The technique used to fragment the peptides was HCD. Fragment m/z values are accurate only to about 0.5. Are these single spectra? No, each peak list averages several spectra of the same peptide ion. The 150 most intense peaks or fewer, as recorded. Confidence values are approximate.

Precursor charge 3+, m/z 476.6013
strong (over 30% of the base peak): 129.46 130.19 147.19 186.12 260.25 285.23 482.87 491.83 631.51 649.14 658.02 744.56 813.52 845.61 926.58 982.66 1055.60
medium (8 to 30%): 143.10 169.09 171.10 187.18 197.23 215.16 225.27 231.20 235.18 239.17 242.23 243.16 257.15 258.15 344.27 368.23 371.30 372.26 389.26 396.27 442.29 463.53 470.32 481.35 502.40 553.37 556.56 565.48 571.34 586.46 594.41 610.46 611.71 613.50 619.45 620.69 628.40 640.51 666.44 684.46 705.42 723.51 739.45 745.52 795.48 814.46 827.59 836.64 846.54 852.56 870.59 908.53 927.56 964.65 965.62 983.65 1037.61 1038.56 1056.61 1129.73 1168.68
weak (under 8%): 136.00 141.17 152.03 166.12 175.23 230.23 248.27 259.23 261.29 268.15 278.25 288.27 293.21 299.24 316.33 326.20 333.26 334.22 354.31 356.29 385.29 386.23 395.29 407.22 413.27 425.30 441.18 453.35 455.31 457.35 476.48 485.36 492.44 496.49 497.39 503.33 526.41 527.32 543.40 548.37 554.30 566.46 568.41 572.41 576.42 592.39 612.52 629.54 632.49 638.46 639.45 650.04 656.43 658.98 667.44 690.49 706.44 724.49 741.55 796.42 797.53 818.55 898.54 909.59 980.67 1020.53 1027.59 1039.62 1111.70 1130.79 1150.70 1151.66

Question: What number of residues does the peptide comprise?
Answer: Length: 12 residues.

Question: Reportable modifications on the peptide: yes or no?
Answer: Nope.

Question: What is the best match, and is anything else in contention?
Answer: {"IGQFHTLELELK": 0.99}

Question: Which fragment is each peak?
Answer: 130.19 -> y1-17 | 147.19 -> y1 | 260.25 -> y2 | 299.24 -> b3 | 371.30 -> y3-18 | 389.26 -> y3 | 485.36 -> y4-17 | 491.83 -> y8^2 | 502.40 -> y4 | 503.33 -> y4 M+1 | 565.48 -> y9^2 or b5-18 | 631.51 -> y5 | 632.49 -> y5 M+1 | 658.02 -> y11^2 | 666.44 -> b6-18 | 684.46 -> b6 | 744.56 -> y6 | 745.52 -> y6 M+1 | 845.61 -> y7 | 846.54 -> y7 M+1 | 908.53 -> b8-18 | 926.58 -> b8 | 927.56 -> b8 M+1 | 982.66 -> y8 | 983.65 -> y8 M+1 | 1129.73 -> y9 | 1130.79 -> y9 M+1 | 1150.70 -> b10-18 | 1168.68 -> b10

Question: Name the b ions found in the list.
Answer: b3, b6, b8 and b10.